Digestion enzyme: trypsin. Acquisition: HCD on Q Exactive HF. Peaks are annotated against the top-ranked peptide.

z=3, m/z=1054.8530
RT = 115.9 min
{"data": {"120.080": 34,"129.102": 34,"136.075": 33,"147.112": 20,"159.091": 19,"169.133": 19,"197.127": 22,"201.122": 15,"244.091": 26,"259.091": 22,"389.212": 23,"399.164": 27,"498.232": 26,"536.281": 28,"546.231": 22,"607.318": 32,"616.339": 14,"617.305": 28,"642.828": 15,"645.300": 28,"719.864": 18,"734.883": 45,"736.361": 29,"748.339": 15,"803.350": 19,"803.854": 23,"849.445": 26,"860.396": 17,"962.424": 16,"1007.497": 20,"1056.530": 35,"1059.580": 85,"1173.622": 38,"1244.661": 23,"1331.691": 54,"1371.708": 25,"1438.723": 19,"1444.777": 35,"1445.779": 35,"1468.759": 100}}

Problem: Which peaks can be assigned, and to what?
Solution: y1 (147.112), y4 (389.212), y5 (536.281), y6 (607.318), y7 (736.361), y8 (849.445), y10 (1059.580), y11 (1173.622), y12 (1244.661), y13 (1331.691), y14 (1444.777), b2 (259.091), b9 (962.424), b15(2+) (803.350), y1-18 (129.102), y2-17 (201.122), internal-DQ (244.091), imm(F) (120.080), b15(2+) 13C (803.854), y14 13C (1445.779)

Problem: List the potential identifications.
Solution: EEATSGKMQGTLEDQIISANPLLEAFGNAK
How sure: 99%

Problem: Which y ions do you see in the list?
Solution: y1, y4, y5, y6, y7, y8, y10, y11, y12, y13 and y14.